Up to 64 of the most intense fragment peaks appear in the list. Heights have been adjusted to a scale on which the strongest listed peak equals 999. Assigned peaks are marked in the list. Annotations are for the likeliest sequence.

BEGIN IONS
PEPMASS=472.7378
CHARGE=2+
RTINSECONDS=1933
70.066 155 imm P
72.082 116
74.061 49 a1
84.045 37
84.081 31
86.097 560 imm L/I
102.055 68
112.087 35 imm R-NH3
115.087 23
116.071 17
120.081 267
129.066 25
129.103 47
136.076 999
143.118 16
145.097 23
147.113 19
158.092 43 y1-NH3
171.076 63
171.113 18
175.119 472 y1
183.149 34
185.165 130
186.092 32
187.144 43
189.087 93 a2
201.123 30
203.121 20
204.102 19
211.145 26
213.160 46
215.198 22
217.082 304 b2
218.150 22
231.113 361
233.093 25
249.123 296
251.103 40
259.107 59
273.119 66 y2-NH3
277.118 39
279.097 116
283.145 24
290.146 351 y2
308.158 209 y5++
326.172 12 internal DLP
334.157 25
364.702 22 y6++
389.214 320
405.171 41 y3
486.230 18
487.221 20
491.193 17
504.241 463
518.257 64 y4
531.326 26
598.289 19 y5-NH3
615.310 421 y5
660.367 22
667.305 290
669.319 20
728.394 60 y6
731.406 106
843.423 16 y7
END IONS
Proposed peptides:
#1 TDLPLDDR | 99%
Modifications: none; Elemental formula: C39H65N11O16; Theoretical neutral mass: 943.4611 Da; Error: -0.0 ppm; Protein match: NADH dehydrogenase (FRAAL6227, Q0RCH4); Protein positions: 278-285; Measured neutral mass: 943.461 Da; Order not shown by the fragments: none

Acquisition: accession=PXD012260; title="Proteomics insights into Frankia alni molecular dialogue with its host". The specimen is from Frankia alni ACN14a. Sample conditions: strain: ACN14a. Peptides were generated by digestion with trypsin. The instrument was Q Exactive.